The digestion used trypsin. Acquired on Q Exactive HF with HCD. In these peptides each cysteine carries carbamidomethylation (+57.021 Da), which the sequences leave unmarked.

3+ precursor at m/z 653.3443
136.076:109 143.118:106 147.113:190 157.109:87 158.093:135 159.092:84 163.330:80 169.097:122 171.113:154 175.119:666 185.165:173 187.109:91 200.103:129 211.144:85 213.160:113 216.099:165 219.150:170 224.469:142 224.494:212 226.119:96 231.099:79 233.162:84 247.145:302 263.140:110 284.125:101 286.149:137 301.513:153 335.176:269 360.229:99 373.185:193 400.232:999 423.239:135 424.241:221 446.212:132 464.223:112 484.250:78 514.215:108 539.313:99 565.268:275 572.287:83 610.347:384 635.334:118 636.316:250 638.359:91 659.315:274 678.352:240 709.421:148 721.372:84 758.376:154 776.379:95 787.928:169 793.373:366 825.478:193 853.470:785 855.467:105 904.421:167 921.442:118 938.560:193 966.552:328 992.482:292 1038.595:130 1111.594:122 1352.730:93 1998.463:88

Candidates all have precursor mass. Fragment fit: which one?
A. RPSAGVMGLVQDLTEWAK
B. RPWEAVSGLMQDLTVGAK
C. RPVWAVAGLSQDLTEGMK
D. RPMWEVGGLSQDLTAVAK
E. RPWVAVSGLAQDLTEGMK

Answer: E

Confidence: almost certain, 99%
Matched peaks:
147.113 y1
159.092 immonium W
335.176 y3
446.212 y4-H2O
464.223 y4
539.313 b4
565.268 y5
610.347 b5
678.352 y6
709.421 b6
793.373 y7
825.478 a8
853.470 b8
904.421 y8-NH3
921.442 y8
938.560 a9
966.552 b9
992.482 y9